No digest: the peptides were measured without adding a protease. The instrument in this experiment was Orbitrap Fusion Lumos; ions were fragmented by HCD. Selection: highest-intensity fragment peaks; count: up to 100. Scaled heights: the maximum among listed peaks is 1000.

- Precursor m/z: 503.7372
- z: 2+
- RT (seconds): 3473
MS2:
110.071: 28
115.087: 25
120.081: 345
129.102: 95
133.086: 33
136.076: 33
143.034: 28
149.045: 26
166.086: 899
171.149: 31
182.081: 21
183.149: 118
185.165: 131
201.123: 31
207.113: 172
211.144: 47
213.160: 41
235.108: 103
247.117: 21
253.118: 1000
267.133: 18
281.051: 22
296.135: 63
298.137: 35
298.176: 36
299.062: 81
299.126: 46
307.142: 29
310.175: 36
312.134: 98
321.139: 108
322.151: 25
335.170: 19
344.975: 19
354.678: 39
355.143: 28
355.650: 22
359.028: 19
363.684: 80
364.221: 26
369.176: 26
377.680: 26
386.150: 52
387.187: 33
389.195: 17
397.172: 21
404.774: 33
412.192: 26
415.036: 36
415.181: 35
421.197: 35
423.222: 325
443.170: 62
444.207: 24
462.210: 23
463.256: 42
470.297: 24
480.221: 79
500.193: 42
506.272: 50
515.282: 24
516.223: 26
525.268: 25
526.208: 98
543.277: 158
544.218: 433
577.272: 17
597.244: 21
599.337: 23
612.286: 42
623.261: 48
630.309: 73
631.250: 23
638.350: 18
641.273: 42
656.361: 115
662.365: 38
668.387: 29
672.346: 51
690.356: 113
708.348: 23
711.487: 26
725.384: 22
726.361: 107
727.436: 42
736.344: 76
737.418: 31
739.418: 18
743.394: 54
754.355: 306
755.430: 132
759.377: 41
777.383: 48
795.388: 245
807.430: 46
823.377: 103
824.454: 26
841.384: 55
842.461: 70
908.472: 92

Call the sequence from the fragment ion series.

Precursor (2+) at m/z 503.7372: neutral mass 1005.460 Da.

Series: y; read from: C-terminus; start: water plus a proton (19.018):
y1 166.086: +147.068 = F
y2 253.118: +87.032 = S
y4 463.256: +210.138 = a gap (could be L/I + P, in either order)
The last y ion falls 543.21 short of MH+, which corresponds to residues left unassigned

We read the b series from the N-terminus, starting from a proton (1.007):
b ion 386.150: +385.143 = residues left unassigned
b ion 443.170: +57.020 = G
b ion 544.218: +101.048 = T
b ion 641.273: +97.055 = P
b ion 754.355: +113.082 = L/I
b ion 841.384: +87.029 = S
Interval from the last b ion to the full peptide (MH+ less H2O): 147.07 = F

Result: (385.143 Da)GTPLSF, incomplete where a mass is shown. L is written for L/I.

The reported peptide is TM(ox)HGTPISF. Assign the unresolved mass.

385.143 = TM(ox)H (calculated 385.142)
The whole peptide comes to 1005.459 Da, against 1005.460 measured.

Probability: 99%
Annotated peaks:
m/z 253.118: y2
m/z 166.086: y1
m/z 544.218: b5
m/z 120.081: immonium F
m/z 754.355: b7
m/z 183.149: int(PI-28)
m/z 690.356: b7-64
m/z 321.139: b6(2+)
m/z 726.361: a7
m/z 823.377: b8-18
m/z 235.108: y2-18
m/z 312.134: b6-18(2+)
m/z 526.208: b5-18
m/z 480.221: b5-64
m/z 736.344: b7-18
m/z 296.135: int(HGT)
m/z 443.170: b4
m/z 841.384: b8
m/z 386.150: b3
m/z 623.261: b6-18
m/z 211.144: int(PI)
m/z 641.273: b6
m/z 463.256: y4
m/z 298.176: int(PIS)
m/z 421.197: b8(2+)
m/z 201.123: int(IS)
m/z 110.071: immonium H
m/z 377.680: b7(2+)
m/z 412.192: b8-18(2+)
m/z 516.223: a5
m/z 322.151: b3-64
m/z 444.207: y8-18(2+)
m/z 577.272: b6-64
Probably mixed in: VLKEEGVSF, 2+, precursor 504.27. Ions: b2 213.160, b4 470.297, b5 599.337, b6 656.361, b7 755.430, y7 795.388, b8 842.461, y8 908.472